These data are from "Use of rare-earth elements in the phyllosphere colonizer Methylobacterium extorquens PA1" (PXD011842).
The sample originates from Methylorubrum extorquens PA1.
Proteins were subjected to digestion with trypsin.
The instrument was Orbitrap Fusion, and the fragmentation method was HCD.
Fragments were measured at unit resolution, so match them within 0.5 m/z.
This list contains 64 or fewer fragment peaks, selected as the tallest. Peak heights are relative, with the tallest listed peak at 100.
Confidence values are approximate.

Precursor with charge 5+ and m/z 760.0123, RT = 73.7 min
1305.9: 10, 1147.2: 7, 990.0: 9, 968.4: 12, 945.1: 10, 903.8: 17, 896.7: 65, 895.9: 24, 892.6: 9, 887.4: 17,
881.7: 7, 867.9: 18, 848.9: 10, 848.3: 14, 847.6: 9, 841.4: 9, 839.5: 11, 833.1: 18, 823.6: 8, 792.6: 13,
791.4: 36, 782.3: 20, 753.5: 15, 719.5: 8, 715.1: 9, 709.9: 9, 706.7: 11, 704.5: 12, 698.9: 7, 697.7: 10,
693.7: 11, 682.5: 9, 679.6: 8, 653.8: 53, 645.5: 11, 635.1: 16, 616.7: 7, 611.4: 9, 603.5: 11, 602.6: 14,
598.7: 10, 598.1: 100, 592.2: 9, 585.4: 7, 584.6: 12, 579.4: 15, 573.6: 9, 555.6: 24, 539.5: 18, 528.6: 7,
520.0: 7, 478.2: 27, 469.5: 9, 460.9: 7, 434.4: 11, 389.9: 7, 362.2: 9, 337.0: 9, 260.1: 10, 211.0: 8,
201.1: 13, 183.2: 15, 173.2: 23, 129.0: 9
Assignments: 598.1 b6+ | 896.7 b28+++ | 653.8 y12++ | 791.4 y15++ | 555.6 y10++ | 173.2 a2+ | 201.1 b2+ | 968.4 b20++ | 1305.9 y12+ | 260.1 y2+ | 129.0 y1-H2O+
Sequences that fit:
  LSPGDKVIAGESVDVKPGNAAPIGSMPVGTIVHNVELK: strong, 90%
Modified residues: none | Calculated monoisotopic mass: 3795.0241 Da | Mass error: +0.3 ppm | Bond coverage: 7 of 37 | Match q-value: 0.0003 | Source protein: Large ribosomal subunit protein uL2 (rplB, A9W4Q4) | Taxon: Methylorubrum extorquens | Neutral mass: 3795.025 Da | Order taken from the database: L1-S2, P3-K6, V7-A20, A21-I23, G24-M26, P27-V28, G29-E36, L37-K38